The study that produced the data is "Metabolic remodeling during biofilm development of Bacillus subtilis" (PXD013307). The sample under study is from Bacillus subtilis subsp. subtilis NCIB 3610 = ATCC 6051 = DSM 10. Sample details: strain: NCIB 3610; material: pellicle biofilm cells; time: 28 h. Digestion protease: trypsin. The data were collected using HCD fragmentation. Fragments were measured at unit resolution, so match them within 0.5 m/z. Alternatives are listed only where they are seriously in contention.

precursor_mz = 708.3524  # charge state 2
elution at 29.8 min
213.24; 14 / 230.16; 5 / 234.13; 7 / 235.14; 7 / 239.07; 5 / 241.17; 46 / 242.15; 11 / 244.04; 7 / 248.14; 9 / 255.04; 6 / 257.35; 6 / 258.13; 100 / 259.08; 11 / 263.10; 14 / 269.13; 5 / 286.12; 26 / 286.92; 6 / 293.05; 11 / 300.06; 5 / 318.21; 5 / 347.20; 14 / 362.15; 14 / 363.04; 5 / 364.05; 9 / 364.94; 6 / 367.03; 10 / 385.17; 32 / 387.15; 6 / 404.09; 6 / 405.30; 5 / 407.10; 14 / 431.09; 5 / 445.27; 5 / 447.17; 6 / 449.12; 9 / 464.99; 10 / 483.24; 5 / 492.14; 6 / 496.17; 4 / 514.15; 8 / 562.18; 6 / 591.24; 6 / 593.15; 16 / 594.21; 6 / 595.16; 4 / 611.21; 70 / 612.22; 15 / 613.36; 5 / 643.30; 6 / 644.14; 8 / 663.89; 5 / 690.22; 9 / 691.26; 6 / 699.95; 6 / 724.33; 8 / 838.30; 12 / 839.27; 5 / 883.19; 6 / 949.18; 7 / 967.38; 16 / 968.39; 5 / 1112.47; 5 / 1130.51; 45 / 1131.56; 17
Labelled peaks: y2 +TK = 248.14; y3 +H = 385.17; y4 +E = 514.15; y5 +P = 611.21; y6 +I = 724.33; y7 +N = 838.30; y8 +E = 967.38; y9 +Y = 1130.51; b2 +WV = 286.12; b3 +Y = 449.12; y2-18 = 230.16; y4-18 = 496.17; y5-18 = 593.15; y9-18 = 1112.47; b3-18 = 431.09; a2 = 258.13; y5 13C = 612.22; y7 13C = 839.27; y8 13C = 968.39; y9 13C = 1131.56
Sequence: WVYENIPEHTK
How sure: 0.99
Formula: C66H94N16O19
Monoisotopic mass: 1414.6881 Da
Matched intensity: 53%
Bond coverage: 8 of 10
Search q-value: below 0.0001
Protein's organism: Bacillus subtilis